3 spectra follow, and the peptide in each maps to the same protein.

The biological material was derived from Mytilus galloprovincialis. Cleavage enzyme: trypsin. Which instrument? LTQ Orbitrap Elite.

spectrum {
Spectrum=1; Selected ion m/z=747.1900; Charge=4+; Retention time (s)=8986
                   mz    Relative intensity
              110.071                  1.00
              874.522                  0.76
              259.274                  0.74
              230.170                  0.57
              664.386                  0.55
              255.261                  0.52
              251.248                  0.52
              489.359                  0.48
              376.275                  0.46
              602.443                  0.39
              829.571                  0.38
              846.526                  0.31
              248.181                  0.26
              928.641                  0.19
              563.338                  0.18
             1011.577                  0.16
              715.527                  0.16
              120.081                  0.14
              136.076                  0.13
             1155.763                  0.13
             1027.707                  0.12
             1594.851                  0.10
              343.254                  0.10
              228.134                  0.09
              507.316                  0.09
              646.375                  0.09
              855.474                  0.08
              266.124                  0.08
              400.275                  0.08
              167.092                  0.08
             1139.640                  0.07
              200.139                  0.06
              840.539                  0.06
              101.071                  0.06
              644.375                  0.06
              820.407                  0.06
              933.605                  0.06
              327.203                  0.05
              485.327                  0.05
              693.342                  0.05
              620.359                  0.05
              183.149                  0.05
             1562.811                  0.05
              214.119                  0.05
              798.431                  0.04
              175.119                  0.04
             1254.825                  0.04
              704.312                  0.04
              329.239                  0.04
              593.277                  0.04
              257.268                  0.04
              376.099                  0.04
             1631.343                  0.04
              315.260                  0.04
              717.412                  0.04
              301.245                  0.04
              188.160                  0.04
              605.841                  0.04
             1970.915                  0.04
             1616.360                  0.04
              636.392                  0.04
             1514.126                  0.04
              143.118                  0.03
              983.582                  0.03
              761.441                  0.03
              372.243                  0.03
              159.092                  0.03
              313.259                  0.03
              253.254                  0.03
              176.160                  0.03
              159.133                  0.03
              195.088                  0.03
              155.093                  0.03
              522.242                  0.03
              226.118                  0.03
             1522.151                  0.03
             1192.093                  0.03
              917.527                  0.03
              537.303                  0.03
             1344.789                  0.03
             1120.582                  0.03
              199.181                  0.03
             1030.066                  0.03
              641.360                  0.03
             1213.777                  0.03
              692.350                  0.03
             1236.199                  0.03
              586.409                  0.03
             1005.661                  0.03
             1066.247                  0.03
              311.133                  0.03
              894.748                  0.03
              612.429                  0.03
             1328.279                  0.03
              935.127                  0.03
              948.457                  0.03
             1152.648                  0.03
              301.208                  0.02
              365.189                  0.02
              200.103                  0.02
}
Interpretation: (+229.16)-LGYTPLHQAAQQGHVQVVNLLLK(+229.16)
Reliability: secure, 99%
Annotated peaks:
376.28 y1
489.36 y2
602.44 y3
715.53 y4
829.57 y5
928.64 y6
1027.71 y7
1155.76 y8
1254.83 y9
343.25 b1
400.28 b2
563.34 b3
664.39 b4
761.44 b5
874.52 b6
1011.58 b7
1139.64 b8
605.84 b9++
641.36 b10++
1594.85 b13
646.38 b4-H2O
315.26 a1
636.39 a4
846.53 a6
983.58 a7
167.09 internal-GH-CO
195.09 internal-GH
200.10 internal-QA
200.14 internal-VQ-CO
214.12 internal-VN
228.13 internal-VQ
266.12 internal-HQ
327.20 internal-VQV
101.07 immonium Q
110.07 immonium H
136.08 immonium Y
230.17 tag ion

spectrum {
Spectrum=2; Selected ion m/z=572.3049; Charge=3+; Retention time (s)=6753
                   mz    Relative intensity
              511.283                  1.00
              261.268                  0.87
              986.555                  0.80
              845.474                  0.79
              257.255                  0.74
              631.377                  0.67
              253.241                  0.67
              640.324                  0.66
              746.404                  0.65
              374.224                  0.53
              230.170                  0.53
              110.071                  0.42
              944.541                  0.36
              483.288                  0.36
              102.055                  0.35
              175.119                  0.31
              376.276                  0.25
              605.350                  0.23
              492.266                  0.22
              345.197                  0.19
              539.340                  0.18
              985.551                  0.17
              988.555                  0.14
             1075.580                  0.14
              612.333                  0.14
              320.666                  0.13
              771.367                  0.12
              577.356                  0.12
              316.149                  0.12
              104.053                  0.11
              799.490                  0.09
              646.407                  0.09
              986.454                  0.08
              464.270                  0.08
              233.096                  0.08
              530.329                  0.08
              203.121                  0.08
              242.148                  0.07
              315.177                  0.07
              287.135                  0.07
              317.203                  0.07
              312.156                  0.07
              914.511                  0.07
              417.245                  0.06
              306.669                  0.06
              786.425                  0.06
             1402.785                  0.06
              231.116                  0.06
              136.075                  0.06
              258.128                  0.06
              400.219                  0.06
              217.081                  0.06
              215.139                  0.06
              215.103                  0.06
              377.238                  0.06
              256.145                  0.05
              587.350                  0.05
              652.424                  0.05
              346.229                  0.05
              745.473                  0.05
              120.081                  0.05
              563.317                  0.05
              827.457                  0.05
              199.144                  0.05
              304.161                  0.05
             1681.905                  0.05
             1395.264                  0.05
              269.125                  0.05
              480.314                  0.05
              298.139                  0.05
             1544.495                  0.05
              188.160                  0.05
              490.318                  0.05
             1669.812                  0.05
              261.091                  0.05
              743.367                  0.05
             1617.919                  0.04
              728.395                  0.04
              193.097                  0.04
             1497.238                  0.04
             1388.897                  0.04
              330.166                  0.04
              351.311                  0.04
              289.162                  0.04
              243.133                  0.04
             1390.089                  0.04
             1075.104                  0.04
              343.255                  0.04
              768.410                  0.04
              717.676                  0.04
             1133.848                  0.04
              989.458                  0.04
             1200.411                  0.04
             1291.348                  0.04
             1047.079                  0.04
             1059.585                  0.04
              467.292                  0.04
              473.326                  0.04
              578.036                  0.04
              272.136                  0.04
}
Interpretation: (+229.16)-SGHEMVVDTLLER
Reliability: secure, 99%
Annotated peaks:
175.12 y1
304.16 y2
417.25 y3
530.33 y4
631.38 y5
746.40 y6
845.47 y7
944.54 y8
1075.58 y9
317.20 b1
374.22 b2
511.28 b3
256.15 b3++
640.32 b4
320.67 b4++
771.37 b5
287.14 y2-NH3
400.22 y3-NH3
728.40 y6-H2O
827.46 y7-H2O
346.23 a2
483.29 a3
612.33 a4
743.37 a5
199.14 internal-VV
203.12 internal-MV-CO
215.10 internal-VD
215.14 internal-TL
217.08 internal-DT
231.12 internal-MV
233.10 internal-EM-CO
243.13 internal-LE
261.09 internal-EM
298.14 internal-VDT-H2O
312.16 internal-DTL-H2O
316.15 internal-VDT
330.17 internal-DTL
102.06 immonium E
104.05 immonium M
110.07 immonium H
230.17 tag ion

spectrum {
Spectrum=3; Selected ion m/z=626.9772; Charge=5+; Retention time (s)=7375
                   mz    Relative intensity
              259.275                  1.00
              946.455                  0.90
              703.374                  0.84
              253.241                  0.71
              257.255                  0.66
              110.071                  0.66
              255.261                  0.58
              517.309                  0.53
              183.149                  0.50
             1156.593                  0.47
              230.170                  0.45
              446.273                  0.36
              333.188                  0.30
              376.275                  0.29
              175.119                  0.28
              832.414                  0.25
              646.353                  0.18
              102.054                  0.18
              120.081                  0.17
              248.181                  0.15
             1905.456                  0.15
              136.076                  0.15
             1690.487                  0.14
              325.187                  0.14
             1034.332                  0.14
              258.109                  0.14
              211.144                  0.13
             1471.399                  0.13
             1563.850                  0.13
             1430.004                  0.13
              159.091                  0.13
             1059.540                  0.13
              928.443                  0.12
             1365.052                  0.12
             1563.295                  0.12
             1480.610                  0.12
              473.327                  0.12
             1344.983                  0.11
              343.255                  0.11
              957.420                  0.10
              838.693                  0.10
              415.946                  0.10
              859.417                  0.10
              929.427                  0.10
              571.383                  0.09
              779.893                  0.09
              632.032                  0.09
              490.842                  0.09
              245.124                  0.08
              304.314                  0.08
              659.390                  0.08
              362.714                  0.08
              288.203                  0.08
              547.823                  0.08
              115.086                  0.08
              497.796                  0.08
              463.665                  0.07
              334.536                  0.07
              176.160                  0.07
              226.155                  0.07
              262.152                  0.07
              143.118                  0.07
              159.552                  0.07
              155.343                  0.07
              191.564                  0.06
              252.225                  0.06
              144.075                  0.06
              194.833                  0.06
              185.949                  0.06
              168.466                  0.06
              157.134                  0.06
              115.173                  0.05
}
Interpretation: (+229.16)-LITK(+229.16)EK(+229.16)LNHPLPLNEGEALASR
Reliability: secure, 99%
Annotated peaks:
175.12 y1
262.15 y2
333.19 y3
446.27 y4
517.31 y5
646.35 y6
703.37 y7
832.41 y8
946.46 y9
1059.54 y10
1156.59 y11
343.26 b1
245.12 y2-NH3
928.44 y9-H2O
929.43 y9-NH3
258.11 internal-GEA
325.19 internal-PLN
102.05 immonium E
110.07 immonium H
230.17 tag ion

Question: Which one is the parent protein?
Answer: Ankyrin (MGAL_10B052103, A0A8B6H9A3).

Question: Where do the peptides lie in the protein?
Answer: SGHEMVVDTLLER (267-279), LGYTPLHQAAQQGHVQVVNLLLK (718-740), LITKEKLNHPLPLNEGEALASR (1159-1180).

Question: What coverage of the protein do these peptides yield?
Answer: Out of 1193 residues, 58; that is 5%.